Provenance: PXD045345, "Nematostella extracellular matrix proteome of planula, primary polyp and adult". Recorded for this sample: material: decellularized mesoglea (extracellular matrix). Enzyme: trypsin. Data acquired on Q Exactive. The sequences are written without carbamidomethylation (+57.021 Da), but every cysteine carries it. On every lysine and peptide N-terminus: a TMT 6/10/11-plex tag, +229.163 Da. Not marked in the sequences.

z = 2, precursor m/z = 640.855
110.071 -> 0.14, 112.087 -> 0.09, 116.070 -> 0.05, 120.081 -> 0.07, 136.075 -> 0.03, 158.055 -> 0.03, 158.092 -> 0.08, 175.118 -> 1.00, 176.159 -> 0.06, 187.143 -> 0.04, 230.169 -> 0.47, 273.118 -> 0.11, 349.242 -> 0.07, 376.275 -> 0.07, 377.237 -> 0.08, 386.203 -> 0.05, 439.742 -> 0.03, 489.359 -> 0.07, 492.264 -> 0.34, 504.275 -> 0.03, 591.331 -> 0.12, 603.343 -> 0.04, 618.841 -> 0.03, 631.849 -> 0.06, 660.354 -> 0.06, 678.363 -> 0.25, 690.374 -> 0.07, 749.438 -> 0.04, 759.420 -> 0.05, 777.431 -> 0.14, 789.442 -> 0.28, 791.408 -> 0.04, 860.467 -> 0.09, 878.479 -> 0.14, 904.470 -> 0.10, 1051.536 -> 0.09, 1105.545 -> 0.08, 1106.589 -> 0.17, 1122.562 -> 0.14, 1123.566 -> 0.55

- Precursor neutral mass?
  1279.695 Da. Working: subtract the proton mass 1.00728 from the m/z, then multiply by 2.

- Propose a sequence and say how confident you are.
  1) FDVSVTLDR (0.99)

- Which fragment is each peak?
  - immonium R-17, 112.09
- immonium F, 120.08
- y1-17, 158.09
- y1, 175.12
- intact tag, 230.17
- y2-17, 273.12
- a1, 349.24
- b1, 377.24
- y3-17, 386.20
- b2, 492.26
- y4, 504.28
- b3, 591.33
- y5, 603.34
- precursor-18^2+, 631.85
- b4-18, 660.35
- b4, 678.36
- y6, 690.37
- a5, 749.44
- b5-18, 759.42
- b5, 777.43
- y7, 789.44
- b6-18, 860.47
- b6, 878.48
- y8, 904.47
- b8, 1106.59

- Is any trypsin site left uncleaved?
  No.